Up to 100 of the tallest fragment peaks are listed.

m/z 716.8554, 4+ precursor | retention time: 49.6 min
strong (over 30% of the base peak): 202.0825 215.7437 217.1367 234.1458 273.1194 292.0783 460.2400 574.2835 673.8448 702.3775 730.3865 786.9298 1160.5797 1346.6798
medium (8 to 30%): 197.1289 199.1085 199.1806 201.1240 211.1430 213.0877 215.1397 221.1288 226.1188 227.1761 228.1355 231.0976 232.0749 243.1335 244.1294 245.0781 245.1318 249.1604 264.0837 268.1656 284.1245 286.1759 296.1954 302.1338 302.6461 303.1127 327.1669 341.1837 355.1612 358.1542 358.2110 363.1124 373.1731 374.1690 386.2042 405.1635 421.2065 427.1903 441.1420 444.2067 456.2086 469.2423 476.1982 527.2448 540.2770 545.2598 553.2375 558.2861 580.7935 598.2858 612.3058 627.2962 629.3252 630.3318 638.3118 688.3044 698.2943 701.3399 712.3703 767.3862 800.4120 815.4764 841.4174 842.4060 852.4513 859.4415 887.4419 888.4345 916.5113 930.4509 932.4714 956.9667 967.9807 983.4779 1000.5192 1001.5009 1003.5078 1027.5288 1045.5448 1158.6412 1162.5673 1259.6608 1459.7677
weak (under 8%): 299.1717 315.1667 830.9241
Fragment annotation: b3 273.1194; b2 202.0825; y4 460.2400; y12^2 673.8448; y2 234.1458; y10 1160.5797; y6 702.3775; y12 1346.6798; y5 574.2835; y14^2 786.9298; int MI-28 217.1367; int C(cam)M 292.0783; int IT 215.1397; y15^2 852.4513; y8 916.5113; int C(cam)MI 405.1635; y16^2 932.4714; y11^2 630.3318; int MI 245.1318; int LS 201.1240; int ATE 302.1338; y9 1045.5448; int IL-28 199.1806; y13 1459.7677; y11 1259.6608; y10^2 580.7935; y18^2 1003.5078; b4 386.2042; int IL 227.1761; b9-18 841.4174; b8-18 712.3703; int TE 231.0976; y25^3 888.4345; a4 358.2110; y17^2 967.9807; int TE-18 213.0877; int IT-18 197.1289; int C(cam)M-28 264.0837; b6 558.2861; int AATE 373.1731; int ATE-18 284.1245; int AIT-18 268.1656; int AC(cam) 232.0749; b6-18 540.2770; int TAA 244.1294; int AC(cam)MI 476.1982; int AAC(cam) 303.1127; b7 629.3252; b10 930.4509; b11 1001.5009; int TAA-18 226.1188; b7-17 612.3058; y9-18 1027.5288; int DE 245.0781; int AIT 286.1759; b11-18 983.4779; b5-18 469.2423; int NAI 299.1717
Candidate: SNAITAATEAAC(cam)MILSVDETIKNPESK (confidence 0.99)
Modified residues: carbamidomethylation on C12; Calculated monoisotopic mass: 2863.3943 Da; Precursor mass error: -0.6 ppm; Bonds covered: 20 of 26; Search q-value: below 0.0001; From protein: T-complex protein 1 subunit eta (EmuJ_000576700, A0A068Y841); Measured neutral mass: 2863.392 Da; Order not shown by the fragments: S1-N2, T5-A6, T8-E9, T20-I21, P24-E25, S26-K27

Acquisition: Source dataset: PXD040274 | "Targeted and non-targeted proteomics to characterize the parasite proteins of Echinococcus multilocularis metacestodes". Organism: Echinococcus multilocularis. Sample conditions: material: metacestode vesicle tissue; method: nanoLC C18, Q Exactive, data-dependent label-free. Proteins were proteolysed with trypsin. Dissociation method: HCD.